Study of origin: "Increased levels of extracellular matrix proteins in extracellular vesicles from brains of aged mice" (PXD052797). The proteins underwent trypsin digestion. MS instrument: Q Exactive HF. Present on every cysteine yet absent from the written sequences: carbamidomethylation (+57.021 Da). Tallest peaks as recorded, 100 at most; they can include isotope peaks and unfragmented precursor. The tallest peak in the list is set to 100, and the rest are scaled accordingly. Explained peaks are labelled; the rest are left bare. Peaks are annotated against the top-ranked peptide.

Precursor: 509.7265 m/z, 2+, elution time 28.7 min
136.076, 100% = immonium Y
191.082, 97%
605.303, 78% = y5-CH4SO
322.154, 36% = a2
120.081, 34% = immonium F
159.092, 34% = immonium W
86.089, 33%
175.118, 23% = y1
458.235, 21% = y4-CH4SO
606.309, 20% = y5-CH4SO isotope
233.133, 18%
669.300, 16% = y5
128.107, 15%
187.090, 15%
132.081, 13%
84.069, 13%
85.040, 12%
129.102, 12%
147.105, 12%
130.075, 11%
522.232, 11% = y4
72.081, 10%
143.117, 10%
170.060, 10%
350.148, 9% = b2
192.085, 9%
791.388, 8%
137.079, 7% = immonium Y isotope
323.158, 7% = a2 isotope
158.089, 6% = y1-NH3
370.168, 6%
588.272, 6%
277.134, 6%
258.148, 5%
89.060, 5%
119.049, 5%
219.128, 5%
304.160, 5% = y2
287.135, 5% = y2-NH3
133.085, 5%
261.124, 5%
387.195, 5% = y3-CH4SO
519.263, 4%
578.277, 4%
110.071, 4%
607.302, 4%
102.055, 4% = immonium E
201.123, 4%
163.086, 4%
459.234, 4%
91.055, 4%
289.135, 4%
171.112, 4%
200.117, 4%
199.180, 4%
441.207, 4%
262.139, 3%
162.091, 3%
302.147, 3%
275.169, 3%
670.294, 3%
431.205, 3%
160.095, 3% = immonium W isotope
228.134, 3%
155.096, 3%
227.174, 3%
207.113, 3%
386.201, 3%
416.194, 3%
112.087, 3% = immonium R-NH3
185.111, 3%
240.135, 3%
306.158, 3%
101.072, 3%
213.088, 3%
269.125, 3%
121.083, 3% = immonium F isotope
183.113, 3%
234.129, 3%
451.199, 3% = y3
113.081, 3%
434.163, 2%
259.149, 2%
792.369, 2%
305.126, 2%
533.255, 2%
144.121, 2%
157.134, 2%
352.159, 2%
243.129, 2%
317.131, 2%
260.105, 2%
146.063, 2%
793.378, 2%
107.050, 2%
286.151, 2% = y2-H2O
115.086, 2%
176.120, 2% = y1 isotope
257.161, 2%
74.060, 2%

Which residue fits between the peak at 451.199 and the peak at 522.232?
The distance between the peaks is 71.033, which fits the residue mass of alanine (A), 71.037.

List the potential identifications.
  YWFAM(ox)ER (high)

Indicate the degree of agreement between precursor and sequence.
Error in ppm: +0.6 (calculated m/z 509.7262).

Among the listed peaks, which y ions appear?
y1, y2, y3, y4 and y5.